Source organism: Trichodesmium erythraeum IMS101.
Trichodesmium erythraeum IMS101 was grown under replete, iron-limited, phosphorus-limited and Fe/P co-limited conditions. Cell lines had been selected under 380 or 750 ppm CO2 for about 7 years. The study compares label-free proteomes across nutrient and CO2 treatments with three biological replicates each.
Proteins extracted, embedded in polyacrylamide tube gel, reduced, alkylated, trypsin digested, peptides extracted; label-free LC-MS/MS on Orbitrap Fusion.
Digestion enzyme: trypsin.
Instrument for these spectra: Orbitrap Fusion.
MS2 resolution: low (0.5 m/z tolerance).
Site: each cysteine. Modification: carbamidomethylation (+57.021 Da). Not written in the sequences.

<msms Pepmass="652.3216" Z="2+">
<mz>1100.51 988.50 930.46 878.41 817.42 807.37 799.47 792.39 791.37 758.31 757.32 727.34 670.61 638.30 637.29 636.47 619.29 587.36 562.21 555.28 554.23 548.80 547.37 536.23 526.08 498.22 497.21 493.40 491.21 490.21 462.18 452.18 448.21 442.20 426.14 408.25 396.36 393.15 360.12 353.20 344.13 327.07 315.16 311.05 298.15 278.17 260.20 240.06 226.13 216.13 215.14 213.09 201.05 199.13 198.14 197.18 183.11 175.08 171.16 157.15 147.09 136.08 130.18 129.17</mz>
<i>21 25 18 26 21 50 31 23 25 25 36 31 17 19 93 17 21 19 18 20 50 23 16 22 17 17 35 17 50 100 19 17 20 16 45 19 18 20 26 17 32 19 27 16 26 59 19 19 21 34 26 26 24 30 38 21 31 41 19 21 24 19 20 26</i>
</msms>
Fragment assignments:
  147.09 y1 +K
  278.17 y2 +M
  393.15 y3 +D
  490.21 y4 +P
  637.29 y5 +F
  807.37 y7 +GI
  878.41 y8 +A
  547.37 y10(2+) +SQ
  298.15 b3 +[-17.0265]-QVS
  426.14 b4 +Q
  497.21 b5 +A
  554.23 b6 +G
  129.17 y1-H2O
  260.20 y2-H2O
  619.29 y5-H2O
  988.50 y9-H2O
  408.25 b4-H2O
  536.23 b6-H2O
  183.11 a2
  555.28 b6 isotope
  638.30 y5 isotope
Candidates, best first:
- [-17.0265]-QVSQAGIFPDMK, probability 0.99
Modified residues: cyclisation to pyroglutamate on the N-terminus
Calculated mass: 1302.6278 Da
Bonds covered: 10 of 11
Source protein: Small ribosomal subunit protein bS21 (rpsU, Q10VZ7)
Location: 22-33
Organism: Trichodesmium erythraeum
Observed mass: 1302.629 Da